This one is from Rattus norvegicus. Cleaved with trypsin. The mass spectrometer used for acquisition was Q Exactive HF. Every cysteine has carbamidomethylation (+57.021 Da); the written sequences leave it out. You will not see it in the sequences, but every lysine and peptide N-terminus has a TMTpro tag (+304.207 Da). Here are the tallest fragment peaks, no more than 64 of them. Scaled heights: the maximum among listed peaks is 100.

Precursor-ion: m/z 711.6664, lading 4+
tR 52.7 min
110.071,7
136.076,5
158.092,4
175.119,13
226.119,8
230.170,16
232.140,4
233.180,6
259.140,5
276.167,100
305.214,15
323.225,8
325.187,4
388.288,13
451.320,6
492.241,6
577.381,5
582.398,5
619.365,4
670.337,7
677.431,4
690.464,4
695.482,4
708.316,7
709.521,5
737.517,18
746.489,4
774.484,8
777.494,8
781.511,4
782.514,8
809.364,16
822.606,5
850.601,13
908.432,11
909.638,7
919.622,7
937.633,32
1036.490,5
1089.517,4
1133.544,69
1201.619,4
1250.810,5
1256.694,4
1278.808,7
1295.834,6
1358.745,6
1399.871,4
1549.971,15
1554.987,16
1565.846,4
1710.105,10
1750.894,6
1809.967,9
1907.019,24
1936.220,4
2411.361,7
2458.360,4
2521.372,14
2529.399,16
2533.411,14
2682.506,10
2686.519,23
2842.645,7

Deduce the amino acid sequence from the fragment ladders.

Precursor at m/z 711.6664 and 4+, hence neutral mass 2842.636 Da.

y series, C-terminal residue first, counted from water plus a proton (19.018):
y1 175.119: +156.101 = R
y2 276.167: +101.048 = T
y4 492.241: +216.074 = perhaps D + T, or E + S (order unknown)
y6 708.316: +216.075 = perhaps D + T, or E + S (order unknown)
y7 809.364: +101.048 = T
y8 908.432: +99.068 = V
y9 1036.490: +128.058 = Q
y10 1133.544: +97.054 = P
y11 1565.846: +432.302 = K(+304.21)
y13 1809.967: +244.121 = perhaps F + P, or L/I + M (order unknown)
y14 1907.019: +97.052 = P
Last y ion to MH+: 936.62 = an unresolved gap

b series read N-terminus first; origin at a proton (1.007):
b1 737.517: +736.510 = K(+304.21) with the terminal +304.21
b2 850.601: +113.084 = L/I
b3 937.633: +87.032 = S
b ion 1278.808: +341.175 = an unresolved gap
b ion 1936.220: +657.412 = an unresolved gap

Putting the steps together: KLSP[244.121]KPQVT[216.075][216.074]TR. This is not a full sequence. L stands for leucine or isoleucine, which have the same mass.

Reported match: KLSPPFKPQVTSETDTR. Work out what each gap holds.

244.121 Da is PF, whose residues add up to 244.121.
216.075 Da is SE, whose residues add up to 216.075.
216.074 Da is TD, whose residues add up to 216.075.
The whole peptide comes to 2842.637 Da, against 2842.636 measured.

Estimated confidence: 0.99
Marked peaks: y2 = 276.17; y10 = 1133.54; b3 = 937.63; y14 = 1907.02; b1 = 737.52; y7 = 809.36; tag ion = 305.21; b2 = 850.60; y1 = 175.12; y8 = 908.43; y13 = 1809.97; internal-PQ = 226.12; internal-PPFK = 774.48; b6 = 1278.81; a3 = 909.64; b3-H2O = 919.62; y6 = 708.32; y4 = 492.24; y2-NH3 = 259.14; y9 = 1036.49; a6 = 1250.81; a2 = 822.61; a1 = 709.52; y1-NH3 = 158.09; b9 = 1936.22; internal-PQV = 325.19; y11 = 1565.85; internal-PFK = 677.43